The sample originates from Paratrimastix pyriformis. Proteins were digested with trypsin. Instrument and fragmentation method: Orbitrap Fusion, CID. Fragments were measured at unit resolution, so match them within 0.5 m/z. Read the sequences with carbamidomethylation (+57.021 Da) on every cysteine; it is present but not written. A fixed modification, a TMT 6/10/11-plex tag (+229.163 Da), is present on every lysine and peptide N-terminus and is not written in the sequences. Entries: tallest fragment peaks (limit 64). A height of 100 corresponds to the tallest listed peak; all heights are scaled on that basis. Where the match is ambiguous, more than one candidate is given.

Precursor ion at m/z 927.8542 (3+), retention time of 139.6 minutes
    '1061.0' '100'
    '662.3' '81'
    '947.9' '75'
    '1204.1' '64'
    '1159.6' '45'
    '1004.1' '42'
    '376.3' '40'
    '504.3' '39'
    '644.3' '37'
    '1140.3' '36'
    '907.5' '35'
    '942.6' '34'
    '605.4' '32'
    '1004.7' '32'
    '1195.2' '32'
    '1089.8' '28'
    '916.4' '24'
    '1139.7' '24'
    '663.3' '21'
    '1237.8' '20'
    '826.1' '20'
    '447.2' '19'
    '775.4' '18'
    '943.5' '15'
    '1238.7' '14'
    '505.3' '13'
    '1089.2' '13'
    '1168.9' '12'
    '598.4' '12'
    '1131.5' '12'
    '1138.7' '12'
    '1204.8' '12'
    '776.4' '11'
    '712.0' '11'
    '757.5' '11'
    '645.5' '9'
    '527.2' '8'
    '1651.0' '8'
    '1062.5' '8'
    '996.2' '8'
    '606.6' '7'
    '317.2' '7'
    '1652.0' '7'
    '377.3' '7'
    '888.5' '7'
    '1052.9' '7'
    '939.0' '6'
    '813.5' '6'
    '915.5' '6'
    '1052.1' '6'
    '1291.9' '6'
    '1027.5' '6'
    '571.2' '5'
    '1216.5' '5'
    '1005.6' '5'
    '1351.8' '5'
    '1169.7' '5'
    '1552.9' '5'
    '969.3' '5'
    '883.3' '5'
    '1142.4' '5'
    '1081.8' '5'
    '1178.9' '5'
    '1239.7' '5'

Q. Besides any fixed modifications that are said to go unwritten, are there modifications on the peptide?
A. The answer is no.

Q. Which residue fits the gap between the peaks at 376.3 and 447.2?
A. Delta = 70.9; match: alanine (A) (residue mass 71.0).

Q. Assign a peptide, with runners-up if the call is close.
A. SPLASQEPVVNAEVNELLGTGAK
Certainty: 0.99

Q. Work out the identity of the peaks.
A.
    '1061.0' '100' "b18++"
    '662.3' '81' "y5"
    '947.9' '75' "b16++"
    '1204.1' '64' "b22++"
    '1159.6' '45' "none"
    '1004.1' '42' "b17++"
    '376.3' '40' "y1"
    '504.3' '39' "y3"
    '644.3' '37' "y5-H2O"
    '1140.3' '36' "none"
    '907.5' '35' "none"
    '942.6' '34' "b7"
    '605.4' '32' "y4"
    '1004.7' '32' "none"
    '1195.2' '32' "none"
    '1089.8' '28' "none"
    '916.4' '24' "none"
    '1139.7' '24' "b20++"
    '663.3' '21' "y5 isotope"
    '1237.8' '20' "b10"
    '826.1' '20' "b14++"
    '447.2' '19' "y2"
    '775.4' '18' "y6"
    '943.5' '15' "b7 isotope"
    '1238.7' '14' "b10 isotope"
    '505.3' '13' "y3 isotope"
    '1089.2' '13' "b19++"
    '1168.9' '12' "none"
    '598.4' '12' "b4"
    '1131.5' '12' "y9"
    '1138.7' '12' "b9"
    '1204.8' '12' "none"
    '776.4' '11' "none"
    '712.0' '11' "b12++"
    '757.5' '11' "y6-H2O"
    '645.5' '9' "y5-H2O isotope"
    '527.2' '8' "b3"
    '1651.0' '8' "b14"
    '1062.5' '8' "none"
    '996.2' '8' "none"
    '606.6' '7' "y4 isotope"
    '317.2' '7' "b1"
    '1652.0' '7' "b14 isotope"
    '377.3' '7' "y1 isotope"
    '888.5' '7' "y7"
    '1052.9' '7' "none"
    '939.0' '6' "none"
    '813.5' '6' "b6"
    '915.5' '6' "none"
    '1052.1' '6' "none"
    '1291.9' '6' "none"
    '1027.5' '6' "none"
    '571.2' '5' "none"
    '1216.5' '5' "none"
    '1005.6' '5' "none"
    '1351.8' '5' "b11"
    '1169.7' '5' "none"
    '1552.9' '5' "none"
    '969.3' '5' "none"
    '883.3' '5' "b15++"
    '1142.4' '5' "none"
    '1081.8' '5' "none"
    '1178.9' '5' "none"
    '1239.7' '5' "none"

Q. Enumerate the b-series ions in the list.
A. b1, b3, b4, b6, b7, b9, b10, b11, b12, b14, b15, b16, b17, b18, b19, b20 and b22.

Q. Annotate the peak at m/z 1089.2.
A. The peak at m/z 1089.2 is the ion b19++, which here means the first 19 residues (SPLASQEPVVNAEVNELLG), charge 2+.